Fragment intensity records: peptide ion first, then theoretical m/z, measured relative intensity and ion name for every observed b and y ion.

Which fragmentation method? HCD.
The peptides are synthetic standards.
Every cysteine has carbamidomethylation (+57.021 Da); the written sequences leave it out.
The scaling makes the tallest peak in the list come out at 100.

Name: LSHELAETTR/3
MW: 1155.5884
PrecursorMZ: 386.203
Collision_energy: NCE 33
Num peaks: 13
175.119 90 y1
189.111 7 y3^2+
234.116 6 b4^2+
276.167 41 y2
338.182 38 b3
377.214 100 y3
467.225 71 b4
506.257 83 y4
577.294 41 y5
580.309 22 b5
651.346 15 b6
690.378 15 y6
819.421 28 y7

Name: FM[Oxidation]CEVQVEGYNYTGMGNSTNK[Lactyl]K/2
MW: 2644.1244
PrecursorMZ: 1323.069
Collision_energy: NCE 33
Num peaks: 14
147.113 15 y1
295.111 58 b2
347.229 34 y2
461.272 19 y3
649.352 32 y5
820.416 70 y7
951.456 22 y8
1008.478 100 y9
1109.526 55 y10
1272.589 27 y11
1386.632 36 y12
1606.717 47 y14
1735.759 35 y15
1834.828 33 y16

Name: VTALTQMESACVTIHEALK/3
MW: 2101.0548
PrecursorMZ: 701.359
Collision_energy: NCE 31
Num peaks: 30
147.113 70 y1
201.123 81 b2
260.197 16 y2
272.160 41 b3
331.234 23 y3
385.245 5 b4
460.277 19 y4
486.292 7 b5
535.787 9 y9^2+
571.305 27 y10^2+
597.336 100 y5
614.351 3 b6
614.821 10 y11^2+
679.343 16 y12^2+
710.420 18 y6
744.863 47 y13^2+
808.892 13 y14^2+
811.467 84 y7
859.416 33 y15^2+
910.536 22 y8
915.958 11 y16^2+
951.477 18 y17^2+
1002.000 7 y18^2+
1070.566 36 y9
1141.603 25 y10
1192.534 1 b11
1228.635 50 y11
1357.678 22 y12
1488.719 34 y13
1616.777 10 y14

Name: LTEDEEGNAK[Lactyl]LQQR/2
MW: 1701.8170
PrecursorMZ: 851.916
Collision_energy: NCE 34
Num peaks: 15
175.119 74 y1
215.139 23 b2
303.178 30 y2
431.236 55 y3
459.209 12 b4
544.320 52 y4
588.251 7 b5
744.436 40 y5
815.473 36 y6
929.516 22 y7
986.538 100 y8
1115.580 58 y9
1244.623 27 y10
1359.650 41 y11
1488.693 26 y12

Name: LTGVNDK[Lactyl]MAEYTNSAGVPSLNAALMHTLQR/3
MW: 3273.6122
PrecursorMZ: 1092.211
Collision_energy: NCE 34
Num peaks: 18
175.119 20 y1
215.139 9 b2
416.262 8 y3
517.309 11 y4
600.299 4 b6
634.351 4 y11^2+
654.368 16 y5
677.867 6 y12^2+
726.393 11 y13^2+
785.409 16 y6
898.493 11 y7
969.530 15 y8
1040.567 6 y9
1154.610 23 y10
1267.694 6 y11
1451.779 100 y13
1607.869 11 y15
1678.906 6 y16

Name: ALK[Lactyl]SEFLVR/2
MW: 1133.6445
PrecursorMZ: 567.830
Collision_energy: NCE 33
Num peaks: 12
175.119 21 y1
185.128 9 b2
274.187 4 y2
385.245 14 b3
387.271 4 y3
475.769 11 y7^2+
532.311 6 y8^2+
534.340 15 y4
663.382 17 y5
750.414 100 y6
950.531 62 y7
1063.615 2 y8

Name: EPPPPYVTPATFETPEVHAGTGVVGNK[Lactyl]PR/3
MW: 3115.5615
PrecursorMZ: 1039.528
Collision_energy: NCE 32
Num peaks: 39
175.119 53 y1
227.103 100 b2
272.172 31 y2
324.155 41 b3
421.208 14 b4
472.288 14 y3
500.283 5 y9^2+
518.261 4 b5
564.312 6 y11^2+
632.841 42 y12^2+
643.352 23 y5
742.421 12 y6
780.393 9 b7
795.423 46 y15^2+
841.489 5 y7
845.947 22 y16^2+
898.510 7 y8
910.469 7 y17^2+
999.558 1 y9
1031.002 28 b19^2+
1056.580 70 y10
1070.045 5 y20^2+
1118.572 57 y21^2+
1127.617 24 y11
1150.578 2 b11
1169.095 48 y22^2+
1218.630 10 y23^2+
1237.616 2 b24^2+
1264.676 49 y12
1266.126 7 b25^2+
1348.688 47 y25^2+
1397.214 47 y26^2+
1445.740 70 y27^2+
1471.732 2 b28^2+
1492.787 3 y14
1527.737 4 b14
1690.887 1 y16
1753.832 3 b16
1819.930 2 y17